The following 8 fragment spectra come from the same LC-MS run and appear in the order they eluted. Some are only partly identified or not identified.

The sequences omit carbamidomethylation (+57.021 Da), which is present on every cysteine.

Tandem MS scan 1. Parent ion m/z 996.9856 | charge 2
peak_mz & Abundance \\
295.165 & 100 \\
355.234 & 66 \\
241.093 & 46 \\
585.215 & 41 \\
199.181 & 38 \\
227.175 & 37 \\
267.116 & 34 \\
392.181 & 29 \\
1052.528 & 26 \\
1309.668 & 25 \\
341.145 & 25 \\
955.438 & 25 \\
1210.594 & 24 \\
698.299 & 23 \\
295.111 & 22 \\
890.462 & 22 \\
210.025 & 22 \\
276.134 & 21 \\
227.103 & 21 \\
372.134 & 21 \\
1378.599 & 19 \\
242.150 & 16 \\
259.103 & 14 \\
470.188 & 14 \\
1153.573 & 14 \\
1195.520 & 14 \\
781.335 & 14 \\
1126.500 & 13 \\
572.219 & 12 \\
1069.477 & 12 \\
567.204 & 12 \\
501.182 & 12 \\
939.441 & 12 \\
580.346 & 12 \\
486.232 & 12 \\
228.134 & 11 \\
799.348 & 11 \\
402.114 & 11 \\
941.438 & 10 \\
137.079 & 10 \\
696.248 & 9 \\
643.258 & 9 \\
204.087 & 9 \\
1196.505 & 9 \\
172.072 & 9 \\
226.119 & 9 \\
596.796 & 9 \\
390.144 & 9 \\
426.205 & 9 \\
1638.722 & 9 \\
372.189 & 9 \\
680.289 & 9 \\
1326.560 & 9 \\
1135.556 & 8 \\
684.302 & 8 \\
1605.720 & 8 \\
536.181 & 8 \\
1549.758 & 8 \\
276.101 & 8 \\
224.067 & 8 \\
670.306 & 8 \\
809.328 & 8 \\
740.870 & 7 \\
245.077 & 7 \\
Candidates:
1) ILQPGADEDITGVNGSMYL 0.99
Precursor error: +2.8 ppm
Cleavages seen: 10 of 18
Taxon: Porites lobata
Peptide ends: one end was not made by the enzyme
Matched peaks: 199.181 = a2+; 226.119 = internal PGA; 227.175 = b2+; 241.093 = internal NGS-H2O; 259.103 = internal NGS; 276.101 = internal GSM; 295.165 = y2+; 341.145 = internal PGAD; 355.234 = b3+; 372.189 = internal TGVN; 390.144 = internal NGSM; 426.205 = y3+; 470.188 = internal PGADE; 580.346 = b6+; 585.215 = internal PGADED; 684.302 = y6+; 939.441 = b9+; 941.438 = y9+; 1052.528 = b10+; 1135.556 = b11-H2O+; 1153.573 = b11+; 1210.594 = b12+; 1309.668 = b13+; 1549.758 = b16-H2O+; 1638.722 = y16+

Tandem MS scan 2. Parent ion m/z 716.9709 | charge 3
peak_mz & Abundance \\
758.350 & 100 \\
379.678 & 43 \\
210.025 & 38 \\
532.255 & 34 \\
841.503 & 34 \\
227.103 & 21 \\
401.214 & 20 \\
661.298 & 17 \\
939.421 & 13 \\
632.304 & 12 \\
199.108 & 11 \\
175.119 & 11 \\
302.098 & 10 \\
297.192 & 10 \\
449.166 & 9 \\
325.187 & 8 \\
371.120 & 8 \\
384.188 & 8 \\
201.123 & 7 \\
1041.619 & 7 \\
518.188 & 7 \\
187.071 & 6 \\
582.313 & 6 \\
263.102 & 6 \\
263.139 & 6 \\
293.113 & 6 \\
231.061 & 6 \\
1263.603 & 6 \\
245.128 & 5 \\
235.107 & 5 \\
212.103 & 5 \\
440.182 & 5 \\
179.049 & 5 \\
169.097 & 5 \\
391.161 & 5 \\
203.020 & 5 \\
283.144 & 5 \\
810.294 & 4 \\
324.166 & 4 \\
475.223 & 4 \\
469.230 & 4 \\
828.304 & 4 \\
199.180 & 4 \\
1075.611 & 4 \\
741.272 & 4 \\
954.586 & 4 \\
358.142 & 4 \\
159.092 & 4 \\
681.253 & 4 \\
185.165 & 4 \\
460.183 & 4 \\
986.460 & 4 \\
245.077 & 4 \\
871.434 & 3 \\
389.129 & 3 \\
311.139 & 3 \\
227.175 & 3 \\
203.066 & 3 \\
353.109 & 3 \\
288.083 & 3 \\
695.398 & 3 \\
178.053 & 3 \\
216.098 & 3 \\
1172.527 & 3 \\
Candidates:
1) DDGTFYEFGEDIPEMPER selected as M+2 0.99
Cleavages seen: 12 of 17
Taxon: Porites lobata
Matched peaks: 175.119 = y1+; 187.071 = internal GE; 199.108 = internal PE-CO; 203.066 = a2+; 227.103 = internal PE; 231.061 = b2+; 245.077 = internal ED; 283.144 = internal FY-CO; 288.083 = b3+; 293.113 = internal YE; 302.098 = internal GED; 311.139 = internal FY; 358.142 = internal PEM; 371.120 = b4-H2O+; 379.678 = y6++; 384.188 = y3-NH3+; 389.129 = b4+; 401.214 = y3+; 440.182 = internal FYE; 449.166 = internal FGED; 518.188 = b5-H2O+; 532.255 = y4+; 661.298 = y5+; 681.253 = b6-H2O+; 758.350 = y6+; 810.294 = b7-H2O+; 828.304 = b7+; 871.434 = y7+; 986.460 = y8+; 1172.527 = y10+

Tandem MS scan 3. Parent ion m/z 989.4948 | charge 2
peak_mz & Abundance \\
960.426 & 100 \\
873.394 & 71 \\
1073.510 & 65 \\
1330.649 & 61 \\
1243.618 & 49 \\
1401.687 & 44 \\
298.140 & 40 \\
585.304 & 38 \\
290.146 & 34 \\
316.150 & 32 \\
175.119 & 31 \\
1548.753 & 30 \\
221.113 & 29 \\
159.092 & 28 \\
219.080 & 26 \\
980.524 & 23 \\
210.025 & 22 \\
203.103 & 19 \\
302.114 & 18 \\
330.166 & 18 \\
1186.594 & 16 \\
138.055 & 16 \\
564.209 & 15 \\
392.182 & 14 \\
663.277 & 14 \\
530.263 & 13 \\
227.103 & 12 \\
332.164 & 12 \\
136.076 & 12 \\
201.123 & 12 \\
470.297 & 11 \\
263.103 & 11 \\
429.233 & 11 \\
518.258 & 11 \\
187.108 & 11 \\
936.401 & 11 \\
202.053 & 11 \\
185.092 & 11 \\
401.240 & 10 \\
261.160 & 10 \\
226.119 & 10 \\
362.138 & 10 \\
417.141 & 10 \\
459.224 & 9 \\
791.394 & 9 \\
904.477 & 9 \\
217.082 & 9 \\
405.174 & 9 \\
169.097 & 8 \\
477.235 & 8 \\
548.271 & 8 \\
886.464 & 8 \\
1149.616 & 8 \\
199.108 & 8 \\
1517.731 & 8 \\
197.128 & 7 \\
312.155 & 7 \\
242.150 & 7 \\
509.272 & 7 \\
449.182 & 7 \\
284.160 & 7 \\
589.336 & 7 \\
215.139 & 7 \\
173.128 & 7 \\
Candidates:
1) VSEIFASGLLSPEELDDR selected as M+1 0.99
Cleavages seen: 14 of 17
Taxon: Porites lobata
Matched peaks: 169.097 = b2-H2O+; 173.128 = internal LS-CO; 175.119 = y1+; 185.092 = internal SP; 187.108 = b2+; 199.108 = internal PE-CO; 201.123 = internal LS; 217.082 = internal SE; 227.103 = internal PE; 261.160 = internal IF; 290.146 = y2+; 298.140 = b3-H2O+; 312.155 = internal SEI-H2O; 316.150 = b3+; 330.166 = internal SEI; 401.240 = a4+; 405.174 = y3+; 429.233 = b4+; 477.235 = internal SEIF; 518.258 = y4+; 791.394 = b8+; 873.394 = y7+; 886.464 = b9-H2O+; 904.477 = b9+; 960.426 = y8+; 1073.510 = y9+; 1186.594 = y10+; 1243.618 = y11+; 1330.649 = y12+; 1401.687 = y13+; 1548.753 = y14+

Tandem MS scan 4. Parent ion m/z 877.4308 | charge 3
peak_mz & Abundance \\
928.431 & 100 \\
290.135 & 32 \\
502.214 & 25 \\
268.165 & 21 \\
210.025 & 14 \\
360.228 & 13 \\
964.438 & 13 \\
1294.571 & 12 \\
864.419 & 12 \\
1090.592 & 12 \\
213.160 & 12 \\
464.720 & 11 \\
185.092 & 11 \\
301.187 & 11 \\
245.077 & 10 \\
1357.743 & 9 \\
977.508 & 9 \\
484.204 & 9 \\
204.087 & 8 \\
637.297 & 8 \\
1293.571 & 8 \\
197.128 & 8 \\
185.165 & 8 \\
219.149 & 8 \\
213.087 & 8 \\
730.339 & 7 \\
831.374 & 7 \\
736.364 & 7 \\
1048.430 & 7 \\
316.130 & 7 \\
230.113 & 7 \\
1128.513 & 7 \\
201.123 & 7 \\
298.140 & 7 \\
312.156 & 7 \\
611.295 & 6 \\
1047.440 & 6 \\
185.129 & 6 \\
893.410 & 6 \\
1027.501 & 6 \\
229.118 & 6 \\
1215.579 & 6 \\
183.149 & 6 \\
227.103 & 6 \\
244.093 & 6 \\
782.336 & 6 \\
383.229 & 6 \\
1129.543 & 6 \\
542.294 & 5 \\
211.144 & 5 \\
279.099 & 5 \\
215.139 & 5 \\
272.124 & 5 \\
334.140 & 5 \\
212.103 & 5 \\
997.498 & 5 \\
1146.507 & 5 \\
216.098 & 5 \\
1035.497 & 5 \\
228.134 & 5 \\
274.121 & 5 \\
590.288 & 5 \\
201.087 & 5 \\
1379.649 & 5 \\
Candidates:
1) VSVPAEADFVYAYSTVPGYYSWR selected as M+3 0.90
Cleavages seen: 6 of 22
Taxon: Porites lobata
Matched peaks: 268.165 = b3-H2O+; 272.124 = internal AEA; 298.140 = internal PAE; 334.140 = internal ADF; 383.229 = b4+; 464.720 = y7++; 484.204 = internal PAEAD; 611.295 = y4+; 831.374 = y6+; 928.431 = y7+; 997.498 = b10-H2O+; 1027.501 = y8+; 1215.579 = y10+

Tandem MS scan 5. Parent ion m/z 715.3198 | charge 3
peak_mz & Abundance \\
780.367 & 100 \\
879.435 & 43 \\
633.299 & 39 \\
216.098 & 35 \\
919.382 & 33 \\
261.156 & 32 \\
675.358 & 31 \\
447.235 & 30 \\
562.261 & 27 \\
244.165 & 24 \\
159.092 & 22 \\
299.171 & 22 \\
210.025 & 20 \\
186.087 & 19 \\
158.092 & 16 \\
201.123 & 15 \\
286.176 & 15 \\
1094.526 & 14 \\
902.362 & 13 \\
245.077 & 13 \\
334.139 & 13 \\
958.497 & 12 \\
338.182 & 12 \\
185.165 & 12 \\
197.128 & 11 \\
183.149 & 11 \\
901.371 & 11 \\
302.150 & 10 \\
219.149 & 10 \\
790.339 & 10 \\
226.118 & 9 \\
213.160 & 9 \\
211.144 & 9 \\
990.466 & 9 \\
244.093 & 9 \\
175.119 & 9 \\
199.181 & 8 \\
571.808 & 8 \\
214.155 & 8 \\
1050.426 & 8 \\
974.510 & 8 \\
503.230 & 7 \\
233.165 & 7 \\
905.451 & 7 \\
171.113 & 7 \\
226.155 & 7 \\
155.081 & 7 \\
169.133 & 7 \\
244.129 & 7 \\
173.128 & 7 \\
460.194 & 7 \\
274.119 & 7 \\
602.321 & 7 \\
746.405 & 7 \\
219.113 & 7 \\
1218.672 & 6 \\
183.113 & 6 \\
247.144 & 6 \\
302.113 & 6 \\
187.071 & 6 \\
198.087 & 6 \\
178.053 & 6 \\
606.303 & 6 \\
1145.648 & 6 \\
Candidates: unknown

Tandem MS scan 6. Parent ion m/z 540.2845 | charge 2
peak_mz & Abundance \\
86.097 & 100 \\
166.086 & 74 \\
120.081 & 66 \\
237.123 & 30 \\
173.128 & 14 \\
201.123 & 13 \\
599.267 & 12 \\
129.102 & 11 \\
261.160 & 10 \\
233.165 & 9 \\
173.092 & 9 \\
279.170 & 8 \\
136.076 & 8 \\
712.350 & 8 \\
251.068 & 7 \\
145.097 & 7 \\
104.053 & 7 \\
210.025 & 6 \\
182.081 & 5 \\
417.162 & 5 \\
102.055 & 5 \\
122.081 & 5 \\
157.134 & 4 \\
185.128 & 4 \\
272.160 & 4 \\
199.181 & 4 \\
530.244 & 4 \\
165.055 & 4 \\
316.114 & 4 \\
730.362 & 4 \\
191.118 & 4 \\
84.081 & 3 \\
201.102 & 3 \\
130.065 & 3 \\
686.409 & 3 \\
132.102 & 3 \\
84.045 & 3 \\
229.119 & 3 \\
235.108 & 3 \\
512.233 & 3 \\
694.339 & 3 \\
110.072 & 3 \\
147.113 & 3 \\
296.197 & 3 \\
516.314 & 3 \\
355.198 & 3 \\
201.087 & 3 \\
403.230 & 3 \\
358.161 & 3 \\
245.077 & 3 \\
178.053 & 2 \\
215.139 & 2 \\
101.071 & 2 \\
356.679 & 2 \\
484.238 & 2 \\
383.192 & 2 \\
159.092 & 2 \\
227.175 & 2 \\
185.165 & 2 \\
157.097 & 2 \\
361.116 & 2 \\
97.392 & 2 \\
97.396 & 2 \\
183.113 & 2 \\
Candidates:
1) TAEDLLSIAF 0.99
Precursor error: -0.2 ppm
Cleavages seen: 6 of 9
Peptide ends: one end was not made by the enzyme
Matched peaks: 84.045 = imm(E-H2O); 86.097 = imm(L/I); 102.055 = imm(E); 120.081 = imm(F); 145.097 = a2+; 157.134 = internal IA-CO; 166.086 = y1+; 173.092 = b2+; 173.128 = internal LS-CO; 183.113 = internal LS-H2O; 185.128 = internal IA; 199.181 = internal LL-CO; 201.087 = internal AE; 201.123 = internal LS; 227.175 = internal LL; 229.119 = internal DL; 237.123 = y2+; 245.077 = internal ED; 272.160 = internal SIA; 316.114 = internal AED; 358.161 = internal EDL; 417.162 = b4+; 512.233 = b5-H2O+; 530.244 = b5+; 712.350 = b7-H2O+; 730.362 = b7+

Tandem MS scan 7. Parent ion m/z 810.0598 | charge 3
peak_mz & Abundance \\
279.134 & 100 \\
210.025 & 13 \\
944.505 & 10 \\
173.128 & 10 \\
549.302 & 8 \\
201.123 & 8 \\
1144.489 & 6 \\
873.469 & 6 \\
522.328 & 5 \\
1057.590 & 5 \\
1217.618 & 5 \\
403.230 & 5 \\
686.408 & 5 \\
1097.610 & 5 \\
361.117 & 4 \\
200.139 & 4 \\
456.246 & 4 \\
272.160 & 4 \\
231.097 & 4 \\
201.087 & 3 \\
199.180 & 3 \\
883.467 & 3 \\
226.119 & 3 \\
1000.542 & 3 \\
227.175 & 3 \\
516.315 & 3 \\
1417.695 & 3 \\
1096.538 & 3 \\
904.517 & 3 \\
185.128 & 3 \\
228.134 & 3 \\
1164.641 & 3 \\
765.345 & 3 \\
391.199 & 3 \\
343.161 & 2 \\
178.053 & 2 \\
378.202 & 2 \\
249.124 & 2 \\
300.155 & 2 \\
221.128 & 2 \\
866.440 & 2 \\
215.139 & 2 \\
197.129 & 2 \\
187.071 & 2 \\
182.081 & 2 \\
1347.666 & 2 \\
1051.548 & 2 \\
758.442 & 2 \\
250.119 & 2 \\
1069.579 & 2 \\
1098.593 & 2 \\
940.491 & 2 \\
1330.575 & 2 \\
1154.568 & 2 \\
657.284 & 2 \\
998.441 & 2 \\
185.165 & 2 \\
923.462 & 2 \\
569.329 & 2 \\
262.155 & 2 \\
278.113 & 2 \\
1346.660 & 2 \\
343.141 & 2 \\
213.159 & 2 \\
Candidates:
1) ETAGHYAADLDWPGAVQDIAGAAK selected as M+1 0.60
Matched peaks: 200.139 = y2-H2O+; 201.123 = y2-NH3+; 231.097 = b2+; 272.160 = y3-NH3+; 378.202 = y8-H2O++; 549.302 = y12++; 1000.542 = y11+; 1144.489 = b11+; 1330.575 = b12+

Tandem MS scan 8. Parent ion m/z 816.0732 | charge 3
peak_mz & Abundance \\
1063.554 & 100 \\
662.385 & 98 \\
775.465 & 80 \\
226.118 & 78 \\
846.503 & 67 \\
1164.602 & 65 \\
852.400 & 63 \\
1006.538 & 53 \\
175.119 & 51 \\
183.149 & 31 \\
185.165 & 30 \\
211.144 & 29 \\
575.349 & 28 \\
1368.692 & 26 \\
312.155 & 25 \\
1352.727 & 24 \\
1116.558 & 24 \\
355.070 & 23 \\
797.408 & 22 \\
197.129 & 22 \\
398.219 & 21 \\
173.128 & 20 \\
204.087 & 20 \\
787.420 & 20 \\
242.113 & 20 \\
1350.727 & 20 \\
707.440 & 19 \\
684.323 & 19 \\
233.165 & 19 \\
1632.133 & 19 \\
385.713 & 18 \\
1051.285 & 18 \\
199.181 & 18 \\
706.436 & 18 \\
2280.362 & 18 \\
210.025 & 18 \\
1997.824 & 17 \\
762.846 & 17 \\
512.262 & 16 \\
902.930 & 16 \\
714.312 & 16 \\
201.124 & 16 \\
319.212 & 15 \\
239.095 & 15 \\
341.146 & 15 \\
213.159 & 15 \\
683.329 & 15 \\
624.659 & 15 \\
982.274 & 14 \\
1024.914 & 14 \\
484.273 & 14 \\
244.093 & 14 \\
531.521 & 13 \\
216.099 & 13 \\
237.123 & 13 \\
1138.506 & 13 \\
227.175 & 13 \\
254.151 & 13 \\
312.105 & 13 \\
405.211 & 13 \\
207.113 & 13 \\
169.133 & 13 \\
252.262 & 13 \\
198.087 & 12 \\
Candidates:
1) FLHNPDQPQGFTGCALSSTIVR selected as M+1 0.99
Cleavages seen: 12 of 21
Taxon: Porites lobata
Matched peaks: 173.128 = internal LS-CO; 175.119 = y1+; 185.165 = internal IV-CO; 201.124 = internal LS; 213.159 = internal IV; 216.099 = internal DQ-CO; 226.118 = internal QP; 233.165 = a2+; 244.093 = internal DQ; 341.146 = internal PDQ; 398.219 = b3+; 512.262 = b4+; 575.349 = y5+; 662.385 = y6+; 683.329 = y19+++; 775.465 = y7+; 797.408 = y15++; 846.503 = y8+; 852.400 = b7+; 1006.538 = y9+; 1063.554 = y10+; 1164.602 = y11+; 1368.692 = y13+

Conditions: Species sampled: Porites lobata. Experimental condition: material: coral fragment; extract: host S9 post-mitochondrial protein fraction, tryptic digest. The proteins had been digested by trypsin. The instrument was Q Exactive, and the fragmentation method was HCD.